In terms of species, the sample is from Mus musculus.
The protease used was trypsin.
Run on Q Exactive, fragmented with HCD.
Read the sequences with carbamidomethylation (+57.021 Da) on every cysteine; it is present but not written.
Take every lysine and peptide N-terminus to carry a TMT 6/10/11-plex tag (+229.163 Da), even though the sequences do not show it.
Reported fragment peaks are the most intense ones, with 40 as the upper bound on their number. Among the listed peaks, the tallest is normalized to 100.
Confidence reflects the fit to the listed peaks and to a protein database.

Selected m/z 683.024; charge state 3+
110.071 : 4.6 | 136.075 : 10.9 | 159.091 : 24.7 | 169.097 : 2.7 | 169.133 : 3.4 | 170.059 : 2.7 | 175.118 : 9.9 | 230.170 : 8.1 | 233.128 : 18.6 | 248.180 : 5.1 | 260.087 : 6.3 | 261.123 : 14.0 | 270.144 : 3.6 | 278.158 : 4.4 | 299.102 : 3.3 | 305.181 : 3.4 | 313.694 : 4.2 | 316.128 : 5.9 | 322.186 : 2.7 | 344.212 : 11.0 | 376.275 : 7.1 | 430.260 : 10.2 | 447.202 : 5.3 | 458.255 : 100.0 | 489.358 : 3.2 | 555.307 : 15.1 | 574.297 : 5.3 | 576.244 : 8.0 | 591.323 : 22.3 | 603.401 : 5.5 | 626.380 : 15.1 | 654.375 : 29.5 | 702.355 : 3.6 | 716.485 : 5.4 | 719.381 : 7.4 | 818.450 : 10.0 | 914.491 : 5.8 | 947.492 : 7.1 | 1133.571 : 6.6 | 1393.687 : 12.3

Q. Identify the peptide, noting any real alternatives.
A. NNPVPYWEVQPATFR
How sure: 0.99
Close rivals: none

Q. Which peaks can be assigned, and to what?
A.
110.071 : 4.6 unknown | 136.075 : 10.9 imm Y | 159.091 : 24.7 imm W | 169.097 : 2.7 internal PA | 169.133 : 3.4 unknown | 170.059 : 2.7 unknown | 175.118 : 9.9 y1 | 230.170 : 8.1 tag ion | 233.128 : 18.6 internal PY-CO | 248.180 : 5.1 unknown | 260.087 : 6.3 unknown | 261.123 : 14.0 internal PY | 270.144 : 3.6 internal PAT | 278.158 : 4.4 unknown | 299.102 : 3.3 unknown | 305.181 : 3.4 unknown | 313.694 : 4.2 unknown | 316.128 : 5.9 internal WE | 322.186 : 2.7 y2 | 344.212 : 11.0 b1 | 376.275 : 7.1 unknown | 430.260 : 10.2 a2 | 447.202 : 5.3 internal PYW | 458.255 : 100.0 b2 | 489.358 : 3.2 unknown | 555.307 : 15.1 b3 | 574.297 : 5.3 y5-NH3 | 576.244 : 8.0 internal PYWE | 591.323 : 22.3 y5 | 603.401 : 5.5 unknown | 626.380 : 15.1 a4 | 654.375 : 29.5 b4 | 702.355 : 3.6 y6-NH3 | 716.485 : 5.4 unknown | 719.381 : 7.4 y6 | 818.450 : 10.0 y7 | 914.491 : 5.8 b6 | 947.492 : 7.1 y8 | 1133.571 : 6.6 y9 | 1393.687 : 12.3 y11

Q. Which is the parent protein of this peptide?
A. Biglycan (Bgn, P28653), residues 340 to 354.

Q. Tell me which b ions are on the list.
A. b1, b2, b3, b4 and b6.

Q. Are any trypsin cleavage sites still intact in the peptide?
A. No, none.